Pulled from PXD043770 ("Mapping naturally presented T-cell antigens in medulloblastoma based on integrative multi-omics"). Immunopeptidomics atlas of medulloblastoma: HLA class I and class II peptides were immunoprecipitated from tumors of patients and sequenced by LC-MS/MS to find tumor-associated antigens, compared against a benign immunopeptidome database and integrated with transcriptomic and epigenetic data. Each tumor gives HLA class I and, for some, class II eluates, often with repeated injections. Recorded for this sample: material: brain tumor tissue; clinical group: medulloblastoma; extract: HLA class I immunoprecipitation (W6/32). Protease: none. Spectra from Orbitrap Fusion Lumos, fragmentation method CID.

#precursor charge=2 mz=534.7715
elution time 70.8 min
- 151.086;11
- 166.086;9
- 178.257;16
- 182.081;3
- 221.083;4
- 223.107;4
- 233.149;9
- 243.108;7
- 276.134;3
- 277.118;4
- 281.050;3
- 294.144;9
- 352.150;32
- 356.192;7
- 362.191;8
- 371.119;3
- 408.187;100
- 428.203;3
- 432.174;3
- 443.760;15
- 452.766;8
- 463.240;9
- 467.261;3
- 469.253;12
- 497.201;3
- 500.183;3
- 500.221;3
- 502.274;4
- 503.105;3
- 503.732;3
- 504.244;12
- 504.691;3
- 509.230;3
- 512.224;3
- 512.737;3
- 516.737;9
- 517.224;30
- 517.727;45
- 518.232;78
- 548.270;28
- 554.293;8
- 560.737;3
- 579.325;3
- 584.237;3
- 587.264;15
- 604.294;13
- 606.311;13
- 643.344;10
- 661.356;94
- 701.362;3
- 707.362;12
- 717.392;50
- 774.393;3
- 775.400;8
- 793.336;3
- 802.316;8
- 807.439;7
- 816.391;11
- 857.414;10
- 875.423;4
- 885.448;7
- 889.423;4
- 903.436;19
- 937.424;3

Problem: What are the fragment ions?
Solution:
y1+ 166.086
y2+ 294.144
y3+ 408.187
y6+ 717.392
b3+ 352.150
b5+ 548.270
b6+ 661.356
b7+ 775.400
y2-H2O+ 276.134
y2-NH3+ 277.118
y4-NH3+ 504.244
b6-H2O+ 643.344
b8-H2O+ 885.448
a2+ 223.107
internal NQ 243.108
internal LNQ 356.192

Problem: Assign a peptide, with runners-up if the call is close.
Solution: SYTPVLNQF - near certain

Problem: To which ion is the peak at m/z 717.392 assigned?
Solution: The ion at m/z 717.392 is y6+, corresponding to the last 6 residues (PVLNQF), charge 1+.

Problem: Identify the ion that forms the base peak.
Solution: What appears at m/z 408.187 is y3+, namely the last 3 residues (NQF), charge 1+.